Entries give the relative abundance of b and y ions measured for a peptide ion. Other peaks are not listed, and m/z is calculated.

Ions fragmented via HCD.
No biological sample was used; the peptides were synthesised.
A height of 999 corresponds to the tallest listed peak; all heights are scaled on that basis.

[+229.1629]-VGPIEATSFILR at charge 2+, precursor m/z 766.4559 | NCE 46
175.12	999	y1
288.20	150	y2
329.24	529	b1
386.26	490	b2
401.29	100	y3
483.31	60	b3
548.36	70	y4
596.40	480	b4
635.39	110	y5
725.44	609	b5
736.44	70	y6
796.48	230	b6
807.47	300	y7
897.52	140	b7
936.51	110	y8
984.56	180	b8
1049.60	30	y9
1131.62	40	b9
1146.65	70	y10
1203.67	190	y11
1357.79	70	b11

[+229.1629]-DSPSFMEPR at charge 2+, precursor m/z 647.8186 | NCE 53
175.12	899	y1
272.17	999	y2
345.20	609	b1
432.23	360	b2
529.28	60	b3
532.25	20	y4
616.31	400	b4
763.38	110	b5
766.36	10	y6
863.41	20	y7
950.44	30	y8

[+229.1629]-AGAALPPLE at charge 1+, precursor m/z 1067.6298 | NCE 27
429.27	40	b3
455.25	320	y4
500.30	220	b4
613.39	999	b5
710.44	50	b6
920.58	40	b8

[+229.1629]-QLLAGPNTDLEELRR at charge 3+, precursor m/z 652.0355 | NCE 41
166.11	10	y2++
175.12	749	y1
222.66	170	y3++
287.18	120	y4++
331.22	30	y2
351.70	50	y5++
358.23	829	b1
408.24	519	y6++
444.30	90	y3
465.75	30	y7++
471.31	999	b2
516.28	30	y8++
573.35	70	y4
584.40	809	b3
621.83	60	y10++
650.34	80	y11++
655.43	509	b4
685.85	60	y12++
702.39	50	y5
712.46	589	b5
742.40	50	y13++
798.94	50	y14++
815.47	110	y6
890.49	30	b14++
923.55	40	b7
930.50	30	y7
1031.55	20	y8
1139.63	50	b9
1145.59	20	y9
1242.64	10	y10
1299.67	20	y11
1370.70	20	y12